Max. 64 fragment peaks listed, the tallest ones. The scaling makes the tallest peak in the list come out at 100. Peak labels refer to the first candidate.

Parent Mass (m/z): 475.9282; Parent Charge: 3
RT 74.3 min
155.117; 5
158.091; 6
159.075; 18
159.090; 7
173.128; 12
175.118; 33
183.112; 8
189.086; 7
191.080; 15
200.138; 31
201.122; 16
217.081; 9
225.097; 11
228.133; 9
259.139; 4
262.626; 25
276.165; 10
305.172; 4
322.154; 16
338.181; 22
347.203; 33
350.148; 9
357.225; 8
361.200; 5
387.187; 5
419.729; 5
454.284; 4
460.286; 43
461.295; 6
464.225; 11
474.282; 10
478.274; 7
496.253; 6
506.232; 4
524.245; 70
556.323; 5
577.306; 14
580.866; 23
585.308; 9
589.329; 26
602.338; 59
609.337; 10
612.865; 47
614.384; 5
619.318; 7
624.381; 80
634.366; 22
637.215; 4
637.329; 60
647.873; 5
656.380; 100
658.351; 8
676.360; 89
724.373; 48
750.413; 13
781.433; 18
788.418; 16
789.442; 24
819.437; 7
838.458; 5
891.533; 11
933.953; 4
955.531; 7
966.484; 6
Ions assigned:
| m/z | ion |
|---|---|
| 175.12 | y1 |
| 276.17 | y2 |
| 347.20 | y3 |
| 460.29 | y4 |
| 589.33 | y5 |
| 676.36 | y6 |
| 789.44 | y7 |
| 225.10 | b2 |
| 338.18 | b3 |
| 524.25 | b4 |
| 262.63 | b4^2 |
| 637.33 | b5 |
| 750.41 | b6 |
| 966.48 | b8 |
| 158.09 | y1-NH3 |
| 259.14 | y2-NH3 |
| 658.35 | y6-H2O |
| 506.23 | b4-H2O |
| 619.32 | b5-H2O |
| 819.44 | b7-H2O |
| 496.25 | a4 |
| 609.34 | a5 |
| 173.13 | internal SL-CO |
| 183.11 | internal SL-H2O |
| 189.09 | internal SE-CO |
| 201.12 | internal SL |
| 217.08 | internal SE |
| 387.19 | internal SLE(cam) |
Putative IDs:
* HSLE(cam)ILSELATR	0.85
* none of these	0.15
Calculated monoisotopic mass: 1424.7623 Da; Precursor mass error: +0.3 ppm; Cleavages seen: 10 of 11; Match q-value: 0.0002; Measured neutral mass: 1424.763 Da; Residues the ladder does not order: H1-S2

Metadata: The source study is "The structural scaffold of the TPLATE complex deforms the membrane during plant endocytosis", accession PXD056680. This one is from Arabidopsis thaliana. The protein sample was treated with trypsin for digestion.